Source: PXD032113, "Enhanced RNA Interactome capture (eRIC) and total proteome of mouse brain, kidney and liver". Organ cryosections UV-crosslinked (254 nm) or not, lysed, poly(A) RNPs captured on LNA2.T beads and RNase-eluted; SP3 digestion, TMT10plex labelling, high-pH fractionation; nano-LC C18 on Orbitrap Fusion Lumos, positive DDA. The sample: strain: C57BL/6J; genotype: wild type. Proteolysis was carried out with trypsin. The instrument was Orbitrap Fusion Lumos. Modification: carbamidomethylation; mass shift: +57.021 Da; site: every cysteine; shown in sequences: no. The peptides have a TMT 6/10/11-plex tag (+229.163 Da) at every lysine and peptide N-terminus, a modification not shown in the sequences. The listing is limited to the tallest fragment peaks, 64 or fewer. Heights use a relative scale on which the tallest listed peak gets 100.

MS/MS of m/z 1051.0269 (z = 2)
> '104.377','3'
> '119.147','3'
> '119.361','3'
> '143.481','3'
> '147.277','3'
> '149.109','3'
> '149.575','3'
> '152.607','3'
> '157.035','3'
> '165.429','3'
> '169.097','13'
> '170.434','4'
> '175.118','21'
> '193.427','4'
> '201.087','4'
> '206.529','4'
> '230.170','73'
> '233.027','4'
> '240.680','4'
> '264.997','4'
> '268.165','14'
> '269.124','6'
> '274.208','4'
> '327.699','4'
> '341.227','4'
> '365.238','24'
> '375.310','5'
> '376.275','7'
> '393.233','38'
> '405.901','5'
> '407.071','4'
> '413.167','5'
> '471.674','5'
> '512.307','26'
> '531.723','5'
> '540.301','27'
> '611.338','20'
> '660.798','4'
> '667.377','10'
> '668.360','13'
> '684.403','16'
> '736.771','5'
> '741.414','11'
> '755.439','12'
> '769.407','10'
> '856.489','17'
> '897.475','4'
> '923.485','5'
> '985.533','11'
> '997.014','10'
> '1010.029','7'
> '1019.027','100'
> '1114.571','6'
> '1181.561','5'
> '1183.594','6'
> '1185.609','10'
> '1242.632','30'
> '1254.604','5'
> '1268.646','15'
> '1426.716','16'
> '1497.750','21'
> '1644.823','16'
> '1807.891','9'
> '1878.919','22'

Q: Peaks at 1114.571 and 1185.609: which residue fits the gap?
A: It works out to 71.038, which fits alanine (A) (residue mass 71.037).

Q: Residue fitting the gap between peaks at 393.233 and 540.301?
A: Gap: 147.068 | Match: phenylalanine (F) | Residue mass: 147.068

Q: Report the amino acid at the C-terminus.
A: Arginine, i.e. R.

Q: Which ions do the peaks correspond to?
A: 1019.027 = precursor-CH4SO^2, 230.170 = tag ion, 393.233 = b1, 540.301 = b2, 512.307 = a2, 365.238 = a1, 1497.750 = y15-CH4SO, 175.118 = y1, 611.338 = b3, 856.489 = y8, 1426.716 = y14-CH4SO, 1644.823 = y16-CH4SO, 684.403 = y6, 1268.646 = y12-CH4SO, 268.165 = int(PAV), 668.360 = b4, 755.439 = y7, 741.414 = a5, 985.533 = y9, 667.377 = y6-NH3, 769.407 = b5, 1185.609 = y11, 1114.571 = y10, 923.485 = b7-CH4SO, 1181.561 = b9-CH4SO

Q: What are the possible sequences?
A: YFAGTM[+15.9949]AEETAPAVLER
Certainty: 99%

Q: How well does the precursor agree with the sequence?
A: The calculated value is m/z 1051.0273, and the resulting error is -0.4 ppm.

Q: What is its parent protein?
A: Regucalcin (Rgn, Q64374), residues 113 to 129.

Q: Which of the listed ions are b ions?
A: b1, b2, b3, b4 and b5.

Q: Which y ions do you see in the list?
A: y1, y6, y7, y8, y9, y10 and y11.